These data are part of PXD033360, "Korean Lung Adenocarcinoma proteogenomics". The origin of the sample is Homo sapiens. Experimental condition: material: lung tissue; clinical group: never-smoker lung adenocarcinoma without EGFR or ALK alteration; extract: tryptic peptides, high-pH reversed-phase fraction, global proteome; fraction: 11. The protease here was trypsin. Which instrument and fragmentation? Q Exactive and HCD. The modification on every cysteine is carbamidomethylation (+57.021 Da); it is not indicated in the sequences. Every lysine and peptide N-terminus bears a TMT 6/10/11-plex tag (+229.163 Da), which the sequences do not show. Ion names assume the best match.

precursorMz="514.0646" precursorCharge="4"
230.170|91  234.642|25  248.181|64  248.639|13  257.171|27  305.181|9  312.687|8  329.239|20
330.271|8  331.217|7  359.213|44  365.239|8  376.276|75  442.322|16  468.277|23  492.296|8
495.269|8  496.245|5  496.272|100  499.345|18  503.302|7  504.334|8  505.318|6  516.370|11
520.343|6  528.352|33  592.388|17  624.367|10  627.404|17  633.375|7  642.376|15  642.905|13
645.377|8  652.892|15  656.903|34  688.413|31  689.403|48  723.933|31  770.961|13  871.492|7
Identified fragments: 230.170: cleaved tag, 257.171: y2²⁺, 312.687: y3-H2O²⁺, 329.239: b1, 376.276: y1, 442.322: b2, 499.345: b3, 528.352: b6²⁺, 592.388: b7²⁺, 624.367: y3-H2O, 627.404: b4, 642.376: y3, 656.903: b8²⁺, 770.961: b10²⁺
Peptide call: VLGQAKQEVEHK (almost certain)
Modifications: only the fixed ones | Elemental formula: C83[13C]12H160N21[15N]3O25 | Explained intensity: 43% | Protein match: Myosin-11 (MYH11, P35749) | Organism: Homo sapiens | Neutral mass: 2052.229 Da | Stretches of unproven order: A5-K6